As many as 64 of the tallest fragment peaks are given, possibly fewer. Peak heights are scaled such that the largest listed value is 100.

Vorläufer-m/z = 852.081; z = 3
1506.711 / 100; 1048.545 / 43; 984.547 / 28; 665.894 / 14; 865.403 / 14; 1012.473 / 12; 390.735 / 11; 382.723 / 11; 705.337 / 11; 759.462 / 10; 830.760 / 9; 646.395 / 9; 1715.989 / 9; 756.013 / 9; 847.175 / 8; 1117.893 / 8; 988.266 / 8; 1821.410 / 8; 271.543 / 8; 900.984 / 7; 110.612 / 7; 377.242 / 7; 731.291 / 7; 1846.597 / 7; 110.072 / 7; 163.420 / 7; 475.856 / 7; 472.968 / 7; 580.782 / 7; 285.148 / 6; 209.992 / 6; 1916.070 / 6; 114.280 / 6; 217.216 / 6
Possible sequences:
1. [TMT6plex]-GM[Oxidation]VLLC[Propionamide]DPPYHFPDDLSYR [90%]
Mods: a TMT 6/10/11-plex tag on the N-terminus, oxidation on M2 and propionamide on C6 | Chemical formula: C113[13C]4H173N26[15N]O33S2 | Monoisotopic mass: 2553.2235 Da | Explained intensity: 52% | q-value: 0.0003 | Source protein: Contactin-1 (Cntn1, P12960) | Taxon: Mus musculus | Precursor neutral mass: 2553.221 Da | Order taken from the database: G1-L5, C6-D7, P9-H11, P13-R19
Ion assignments:
110.072 → H immonium
705.337 → y(11)^2+
759.462 → b(5)
865.403 → y(7)
984.547 → b(7)-CH4SO
1012.473 → y(8)
1048.545 → b(7)
1506.711 → y(12)

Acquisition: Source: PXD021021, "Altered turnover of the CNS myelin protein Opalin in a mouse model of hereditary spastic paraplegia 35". The sample was taken from Mus musculus. The protease here was trypsin. Spectra were acquired on LTQ Orbitrap Velos. Peaks come from MaxQuant's processed lists, in which most multiply charged fragments are given as 1+.